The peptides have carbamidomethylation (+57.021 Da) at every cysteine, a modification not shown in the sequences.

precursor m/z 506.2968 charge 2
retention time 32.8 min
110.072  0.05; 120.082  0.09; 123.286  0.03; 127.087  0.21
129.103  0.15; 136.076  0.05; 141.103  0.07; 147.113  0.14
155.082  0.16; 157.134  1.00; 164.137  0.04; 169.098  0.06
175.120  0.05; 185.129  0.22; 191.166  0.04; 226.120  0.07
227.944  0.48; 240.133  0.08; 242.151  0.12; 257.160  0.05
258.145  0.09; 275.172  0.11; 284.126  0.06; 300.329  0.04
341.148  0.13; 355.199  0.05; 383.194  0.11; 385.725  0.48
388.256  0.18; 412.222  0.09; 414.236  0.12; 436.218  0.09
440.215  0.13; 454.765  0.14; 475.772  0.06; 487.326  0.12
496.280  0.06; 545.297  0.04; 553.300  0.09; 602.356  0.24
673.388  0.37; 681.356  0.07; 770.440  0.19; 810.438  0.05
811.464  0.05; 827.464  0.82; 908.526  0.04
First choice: AIGPADVIQK [99%]
PTMs: none
Formula: C45H78N12O14
Error: +3.0 ppm
Share of listed intensity explained: 75%
Bonds covered: 8 of 9
Observed mass: 1010.579 Da
Peaks accounted for:
ion	m/z
y1	147.113
y2	275.172
y3	388.256
y4	487.326
y5	602.356
y6	673.388
y7	770.440
y7(2+)	385.725
y8	827.464
y8(2+)	414.236
b2	185.129
b3	242.151
y1-18	129.103
y2-18	257.160
y2-17	258.145
y8-17	810.438
a2	157.134
internal-GP-28	127.087
internal-PA-28	141.103
internal-GP	155.082
internal-PA	169.098
internal-GPA	226.120
internal-PAD	284.126
internal-GPAD	341.148
internal-PADV	383.194
internal-PADVI	496.280

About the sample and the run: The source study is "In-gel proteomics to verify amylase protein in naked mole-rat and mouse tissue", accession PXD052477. Organisms in this study: Mus musculus and Heterocephalus glaber. Conditions of this sample: extract: in-gel tryptic digest. Cleaved with trypsin. Measured on Orbitrap Exploris 480 (HCD).